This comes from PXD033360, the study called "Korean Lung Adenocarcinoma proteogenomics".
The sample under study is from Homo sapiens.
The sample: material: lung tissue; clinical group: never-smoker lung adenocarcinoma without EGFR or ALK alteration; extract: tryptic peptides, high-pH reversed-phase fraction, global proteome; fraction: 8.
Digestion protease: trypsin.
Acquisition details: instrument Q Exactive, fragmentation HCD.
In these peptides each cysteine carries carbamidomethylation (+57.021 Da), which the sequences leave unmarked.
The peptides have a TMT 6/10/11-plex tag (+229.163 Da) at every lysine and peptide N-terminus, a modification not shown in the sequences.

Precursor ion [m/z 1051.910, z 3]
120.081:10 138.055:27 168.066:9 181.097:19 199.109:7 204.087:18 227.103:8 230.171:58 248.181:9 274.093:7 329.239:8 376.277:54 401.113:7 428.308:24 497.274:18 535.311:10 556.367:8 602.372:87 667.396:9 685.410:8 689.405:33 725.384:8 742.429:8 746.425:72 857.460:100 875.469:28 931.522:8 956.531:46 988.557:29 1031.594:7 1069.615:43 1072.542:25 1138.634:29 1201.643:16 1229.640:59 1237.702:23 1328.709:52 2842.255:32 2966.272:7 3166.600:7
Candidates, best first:
- VVQEGDVLCVPTIGQVEILEGSPEK (0.99)
Calculated monoisotopic mass: 3152.7045 Da; Bonds covered: 16 of 24; Measured neutral mass: 3152.708 Da; Order taken from the database: P11-I18, P23-E24
Identified fragments: {"y1": 376.28, "y3": 602.37, "y4": 689.41, "y5": 746.43, "y6": 875.47, "y7": 988.56, "b1": 329.24, "b2": 428.31, "b3": 556.37, "b4": 685.41, "b5": 742.43, "b6": 857.46, "b7": 956.53, "b8": 1069.62, "b9": 1229.64, "b10": 1328.71, "b4-H2O": 667.40, "a9": 1201.64, "internal PT-H2O": 181.10, "internal PT": 199.11, "internal PE": 227.10, "internal PTIGQ": 497.27, "whole tag": 230.17}